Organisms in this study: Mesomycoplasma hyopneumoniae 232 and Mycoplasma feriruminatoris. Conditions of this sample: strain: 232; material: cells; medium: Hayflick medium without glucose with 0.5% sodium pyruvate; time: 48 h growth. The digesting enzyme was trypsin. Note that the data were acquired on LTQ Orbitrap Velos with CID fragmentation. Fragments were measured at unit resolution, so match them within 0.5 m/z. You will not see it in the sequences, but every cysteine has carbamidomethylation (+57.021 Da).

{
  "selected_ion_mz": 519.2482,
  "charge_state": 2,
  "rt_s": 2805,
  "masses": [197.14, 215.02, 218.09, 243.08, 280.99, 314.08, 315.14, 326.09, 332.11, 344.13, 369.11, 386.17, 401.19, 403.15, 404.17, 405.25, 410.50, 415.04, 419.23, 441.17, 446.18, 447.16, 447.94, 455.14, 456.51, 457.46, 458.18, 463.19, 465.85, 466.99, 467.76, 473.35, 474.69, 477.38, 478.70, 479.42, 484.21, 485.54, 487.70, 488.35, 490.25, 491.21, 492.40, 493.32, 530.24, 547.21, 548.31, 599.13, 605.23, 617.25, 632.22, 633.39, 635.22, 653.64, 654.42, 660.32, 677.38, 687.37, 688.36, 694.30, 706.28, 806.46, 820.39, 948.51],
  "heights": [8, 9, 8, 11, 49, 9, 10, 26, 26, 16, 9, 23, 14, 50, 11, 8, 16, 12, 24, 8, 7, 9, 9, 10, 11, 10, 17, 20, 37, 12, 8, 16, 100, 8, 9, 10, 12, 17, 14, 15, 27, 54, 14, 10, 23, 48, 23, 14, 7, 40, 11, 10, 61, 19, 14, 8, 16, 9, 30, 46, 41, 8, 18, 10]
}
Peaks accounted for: y2 +QA (218.09); y3 +N (332.11); y4 +A (403.15); y5 +S (490.25); y6 +G (547.21); y7 +F (694.30); b2 +IT (215.02); b3 +E (344.13); b4 +F (491.21); b6 +GS (635.22); b7 +A (706.28); b8 +N (820.39); b9 +Q (948.51); y3-H2O (314.08); y4-NH3 (386.17); b2-H2O (197.14); b3-H2O (326.09); b5-H2O (530.24); b6-H2O (617.25); b7-H2O (688.36); a4 (463.19); y4 isotope (404.17); b4 isotope (492.40)
Peptide: ITEFGSANQA
Probability correct: 99%
Other candidates: none close
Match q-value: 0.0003; Protein: Fructose-bisphosphate aldolase (fba, Q602D6); Measured neutral mass: 1036.482 Da; Order taken from the database: I1-T2